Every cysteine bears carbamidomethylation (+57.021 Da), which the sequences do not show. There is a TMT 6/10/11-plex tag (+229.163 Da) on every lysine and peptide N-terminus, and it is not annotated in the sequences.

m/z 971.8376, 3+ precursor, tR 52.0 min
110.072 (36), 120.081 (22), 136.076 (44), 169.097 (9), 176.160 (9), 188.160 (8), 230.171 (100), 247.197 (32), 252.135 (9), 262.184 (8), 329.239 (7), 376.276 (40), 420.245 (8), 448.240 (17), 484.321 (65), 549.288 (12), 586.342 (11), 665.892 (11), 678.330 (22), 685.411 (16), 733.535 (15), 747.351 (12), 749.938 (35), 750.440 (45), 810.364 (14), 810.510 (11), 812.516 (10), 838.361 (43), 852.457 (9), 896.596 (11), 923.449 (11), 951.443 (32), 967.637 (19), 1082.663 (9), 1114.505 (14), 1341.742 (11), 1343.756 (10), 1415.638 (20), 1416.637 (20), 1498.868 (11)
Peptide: W[Dioxidation]TECLYSVDPATFDAYKK [fairly high]
Modifications: dioxidation on W1 | Elemental formula: C125[13C]12H204N25[15N]3O39S | Monoisotopic mass: 2912.4875 Da | Share of listed intensity explained: 77% | Source protein: Oxysterol-binding protein-related protein 1 (Osbpl1a, Q91XL9) | Position in protein: 775-792
Interpreted peaks: intact tag = 230.171 | y4 2+ = 484.321 | y9 2+ isotope = 750.440 | imm Y = 136.076 | b4 = 838.361 | y1 = 376.276 | y9 2+ = 749.938 | b5 = 951.443 | b3 = 678.330 | imm F = 120.081 | b9 isotope = 1416.637 | b9 = 1415.638 | y4 = 967.637 | b1 = 448.240 | y2 = 733.535 | b6 = 1114.505 | a4 = 810.364 | b2 = 549.288 | y3 = 896.596 | a5 = 923.449 | y7 2+ = 665.892 | y9 = 1498.868 | y5 = 1082.663 | int(PA) = 169.097 | a1 = 420.245

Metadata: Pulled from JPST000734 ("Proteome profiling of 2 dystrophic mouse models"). Species: Mus musculus. Protein cleavage by trypsin. Measured on Q Exactive (HCD).